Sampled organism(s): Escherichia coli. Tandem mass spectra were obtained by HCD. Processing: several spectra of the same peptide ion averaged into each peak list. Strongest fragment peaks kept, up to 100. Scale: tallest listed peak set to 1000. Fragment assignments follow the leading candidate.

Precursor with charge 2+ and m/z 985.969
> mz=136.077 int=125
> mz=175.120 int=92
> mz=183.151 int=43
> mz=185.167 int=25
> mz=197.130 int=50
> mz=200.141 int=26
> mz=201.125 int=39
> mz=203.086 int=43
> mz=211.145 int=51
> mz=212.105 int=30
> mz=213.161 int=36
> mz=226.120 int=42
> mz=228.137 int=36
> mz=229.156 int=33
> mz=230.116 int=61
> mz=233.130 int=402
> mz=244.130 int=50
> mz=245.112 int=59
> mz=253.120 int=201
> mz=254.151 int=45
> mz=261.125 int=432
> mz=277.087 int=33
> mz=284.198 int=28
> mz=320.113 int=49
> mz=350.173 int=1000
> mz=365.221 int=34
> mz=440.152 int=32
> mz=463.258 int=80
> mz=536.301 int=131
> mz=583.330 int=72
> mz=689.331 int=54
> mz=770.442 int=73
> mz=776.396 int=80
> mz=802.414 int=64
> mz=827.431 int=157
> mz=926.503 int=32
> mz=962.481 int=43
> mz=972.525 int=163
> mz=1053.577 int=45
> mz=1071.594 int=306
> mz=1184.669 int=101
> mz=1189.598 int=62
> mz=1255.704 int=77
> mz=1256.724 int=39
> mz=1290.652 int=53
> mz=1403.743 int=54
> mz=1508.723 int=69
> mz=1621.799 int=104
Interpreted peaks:
  136.077 imm. Y
  175.120 y1+
  277.087 b2+
  440.152 b3+
  776.396 y6+
  962.481 y7+
  1189.598 y9+
  1290.652 y10+
  1403.743 y11+
Peptide call: M[+15.9949]EYQLTLNWPDFLER 0.90
Bonds covered: 8 of 14; Protein match: Ribosomal protein uL16 3-hydroxylase (roxA, P27431); Protein positions: 1-15; Protein's organism: Escherichia coli